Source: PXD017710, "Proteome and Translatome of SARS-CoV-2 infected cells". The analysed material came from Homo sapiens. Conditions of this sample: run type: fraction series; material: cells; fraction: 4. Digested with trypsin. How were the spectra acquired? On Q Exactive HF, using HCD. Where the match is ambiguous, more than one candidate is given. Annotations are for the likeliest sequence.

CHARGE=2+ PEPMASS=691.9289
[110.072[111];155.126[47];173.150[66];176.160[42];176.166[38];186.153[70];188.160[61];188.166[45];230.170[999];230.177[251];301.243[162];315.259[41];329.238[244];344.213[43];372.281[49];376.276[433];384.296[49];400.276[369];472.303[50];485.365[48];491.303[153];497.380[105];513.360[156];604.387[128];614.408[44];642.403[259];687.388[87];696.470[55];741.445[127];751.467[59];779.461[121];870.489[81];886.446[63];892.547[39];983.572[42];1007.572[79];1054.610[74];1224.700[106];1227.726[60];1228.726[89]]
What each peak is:
* 376.276 = y1
* 491.303 = y2
* 604.387 = y3
* 741.445 = y4
* 870.489 = y5
* 983.572 = y6
* 1054.610 = y7
* 329.238 = b1
* 400.276 = b2
* 513.360 = b3
* 642.403 = b4
* 779.461 = b5
* 892.547 = b6
* 1007.572 = b7
* 301.243 = a1
* 372.281 = a2
* 485.365 = a3
* 614.408 = a4
* 751.467 = a5
* 110.072 = imm H
* 230.170 = intact tag
Sequence: [TMT6plex]-VAIEHLDK[TMT6plex] 0.90
Calculated monoisotopic mass: 1381.8335 Da
Intensity explained: 73%
Bond coverage: 7 of 7
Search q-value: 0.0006
Protein: T-complex protein 1 subunit epsilon (CCT5, P48643)
Position in protein: 143-150
Protein's organism: Homo sapiens
Observed mass: 1381.843 Da